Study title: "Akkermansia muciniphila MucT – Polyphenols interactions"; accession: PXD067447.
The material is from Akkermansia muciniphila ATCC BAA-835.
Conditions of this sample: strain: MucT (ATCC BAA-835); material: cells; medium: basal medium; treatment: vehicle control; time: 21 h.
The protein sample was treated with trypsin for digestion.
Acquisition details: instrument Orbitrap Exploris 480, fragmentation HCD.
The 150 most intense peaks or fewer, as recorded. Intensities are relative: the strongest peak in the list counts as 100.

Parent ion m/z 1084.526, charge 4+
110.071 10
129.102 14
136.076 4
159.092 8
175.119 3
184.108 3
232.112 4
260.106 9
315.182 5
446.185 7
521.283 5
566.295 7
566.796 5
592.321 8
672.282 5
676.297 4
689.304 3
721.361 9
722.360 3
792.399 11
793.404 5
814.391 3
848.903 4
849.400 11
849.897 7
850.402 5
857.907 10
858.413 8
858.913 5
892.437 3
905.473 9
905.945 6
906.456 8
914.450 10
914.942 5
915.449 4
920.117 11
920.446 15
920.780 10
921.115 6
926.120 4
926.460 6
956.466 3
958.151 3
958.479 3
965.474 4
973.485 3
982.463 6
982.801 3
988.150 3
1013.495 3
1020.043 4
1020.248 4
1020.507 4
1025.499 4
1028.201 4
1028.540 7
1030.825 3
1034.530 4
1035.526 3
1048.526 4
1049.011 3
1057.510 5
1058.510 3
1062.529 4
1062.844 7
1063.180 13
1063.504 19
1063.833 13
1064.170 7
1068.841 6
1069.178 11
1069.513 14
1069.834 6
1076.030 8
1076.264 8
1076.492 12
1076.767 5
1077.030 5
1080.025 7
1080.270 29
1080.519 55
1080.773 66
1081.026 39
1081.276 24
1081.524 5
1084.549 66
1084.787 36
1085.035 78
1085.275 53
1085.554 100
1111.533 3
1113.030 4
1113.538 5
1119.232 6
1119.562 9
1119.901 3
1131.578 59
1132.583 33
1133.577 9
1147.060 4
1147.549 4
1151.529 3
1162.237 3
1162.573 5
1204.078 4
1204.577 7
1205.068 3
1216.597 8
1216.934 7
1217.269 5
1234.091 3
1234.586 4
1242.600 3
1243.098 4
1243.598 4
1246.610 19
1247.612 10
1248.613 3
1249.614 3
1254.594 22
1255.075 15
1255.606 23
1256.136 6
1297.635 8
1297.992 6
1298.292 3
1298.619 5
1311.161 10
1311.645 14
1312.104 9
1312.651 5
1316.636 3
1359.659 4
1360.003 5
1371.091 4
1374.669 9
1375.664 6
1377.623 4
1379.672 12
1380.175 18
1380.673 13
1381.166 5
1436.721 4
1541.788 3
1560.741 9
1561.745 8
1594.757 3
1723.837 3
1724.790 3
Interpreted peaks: prec-17^4 2nd isotope at 1080.773 | y10 at 1131.578 | prec-17^4 isotope at 1080.519 | prec-17^4 3rd isotope at 1081.026 | y10 isotope at 1132.583 | prec-17^4 at 1080.270 | y21^2 at 1254.594 | y11 at 1246.610 | y23^2 isotope at 1380.175 | y23^3 isotope at 920.446 | b26^3 2nd isotope at 1069.513 | y23^2 2nd isotope at 1380.673 | y23^2 at 1379.672 | y7 at 792.399 | y23^3 at 920.117 | b26^3 isotope at 1069.178 | b14-17^2 at 849.400 | y11 isotope at 1247.612 | b14^2 at 857.907 | b15^2 at 914.450 | y23^3 2nd isotope at 920.780 | immonium H at 110.071 | y13 at 1560.741 | y8 at 905.473 | y10 2nd isotope at 1133.577 | y12 at 1374.669 | b2 at 260.106 | y6 at 721.361 | immonium W at 159.092 | y13 isotope at 1561.745 | b14^2 isotope at 858.413 | b22-18^2 at 1297.635 | y5 at 592.321 | y10^2 at 566.295 | y20^2 isotope at 1204.577 | b14-17^2 isotope at 849.897 | prec-18^4 at 1080.025 | b3 at 446.185 | y12 isotope at 1375.664 | b15-17^2 at 905.945 | b26^3 at 1068.841 | y23^3 3rd isotope at 921.115 | b5-17 at 672.282 | b19-17^2 isotope at 1113.538 | y23^2 3rd isotope at 1381.166 | b18^2 at 1057.510 | y7 isotope at 793.404 | b14-17^2 2nd isotope at 850.402 | y4 at 521.283 | b14^2 2nd isotope at 858.913 | y10^2 isotope at 566.796 | int(WK) at 315.182 | b21^2 2nd isotope at 1243.598 | b11^2 at 676.297 | a2 at 232.112 | b21^2 isotope at 1243.098 | b14-18^2 at 848.903 | y9 at 1034.530 | b21-17^2 isotope at 1234.586 | b19-17^2 at 1113.030 | immonium Y at 136.076 | y20^2 at 1204.078 | y19^2 at 1147.060 | y11 3rd isotope at 1249.614 | b9 at 1151.529 | y1 at 175.119 | y11 2nd isotope at 1248.613 | y6 isotope at 722.360 | b21^2 at 1242.600 | b16-17^2 at 956.466 | y18^2 at 1111.533 | b17-17^2 at 1013.495 | y9 isotope at 1035.526 | b18-17^2 at 1049.011 | b21-17^2 at 1234.091 | b5 at 689.304
Rank 1: QMWKDYEGICPIIHITNAQNQKYWQDPELAEAFQAR [0.98]
Modifications: none | Calculated mass: 4334.0677 Da | Bonds covered: 23 of 35 | Organism: Akkermansia muciniphila